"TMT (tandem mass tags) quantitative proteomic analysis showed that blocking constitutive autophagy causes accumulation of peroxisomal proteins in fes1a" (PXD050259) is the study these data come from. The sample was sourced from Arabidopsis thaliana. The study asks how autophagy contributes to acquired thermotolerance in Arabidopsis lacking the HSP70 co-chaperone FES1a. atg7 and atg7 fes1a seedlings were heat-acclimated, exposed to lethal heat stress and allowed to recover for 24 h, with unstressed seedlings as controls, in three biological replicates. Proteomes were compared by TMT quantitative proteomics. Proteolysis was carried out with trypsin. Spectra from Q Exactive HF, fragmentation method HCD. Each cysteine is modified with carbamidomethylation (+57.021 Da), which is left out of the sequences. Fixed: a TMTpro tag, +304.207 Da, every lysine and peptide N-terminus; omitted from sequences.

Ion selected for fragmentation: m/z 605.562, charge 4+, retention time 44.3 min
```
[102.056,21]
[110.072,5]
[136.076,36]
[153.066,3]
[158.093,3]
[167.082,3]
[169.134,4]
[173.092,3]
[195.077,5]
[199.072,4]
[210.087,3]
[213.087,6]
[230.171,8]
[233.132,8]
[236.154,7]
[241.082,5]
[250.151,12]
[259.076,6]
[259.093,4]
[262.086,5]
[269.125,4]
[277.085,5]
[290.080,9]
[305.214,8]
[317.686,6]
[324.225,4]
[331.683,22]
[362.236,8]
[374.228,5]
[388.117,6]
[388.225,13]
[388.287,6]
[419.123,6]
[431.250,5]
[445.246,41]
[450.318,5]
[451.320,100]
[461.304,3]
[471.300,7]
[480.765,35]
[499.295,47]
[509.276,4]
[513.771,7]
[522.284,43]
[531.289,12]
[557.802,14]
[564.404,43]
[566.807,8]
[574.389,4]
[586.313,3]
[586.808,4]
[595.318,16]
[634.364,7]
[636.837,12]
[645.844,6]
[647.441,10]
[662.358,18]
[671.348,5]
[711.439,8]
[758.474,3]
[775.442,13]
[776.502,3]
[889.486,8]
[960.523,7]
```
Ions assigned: 102.056 is imm E; 110.072 is imm H; 136.076 is imm Y; 173.092 is AT internal; 241.082 is EE-H2O internal; 250.151 is b2++; 259.076 is EM[Oxidation]-H2O internal; 259.093 is EE internal; 262.086 is TC internal; 277.085 is EM[Oxidation] internal; 290.080 is CE internal; 305.214 is intact tag; 331.683 is b3++; 362.236 is b1; 388.225 is b4++; 419.123 is CEE internal; 445.246 is b5++; 451.320 is y1; 471.300 is a2; 480.765 is b6++; 499.295 is b2; 522.284 is b7-H2O++; 531.289 is b7++; 557.802 is b8-H2O++; 564.404 is y2; 566.807 is b8++; 586.313 is b9-H2O++; 586.808 is b9-NH3++; 595.318 is b9++; 634.364 is a3; 636.837 is b10-H2O++; 645.844 is b10++; 647.441 is y3-CH4SO; 662.358 is b3; 711.439 is y3; 775.442 is b4; 889.486 is b5; 960.523 is b6
Ranking:
- GHYLNATAGTCEEM[Oxidation]IK (50%)
- GHYLNATAGTCEEM[Oxidation]LK (50%)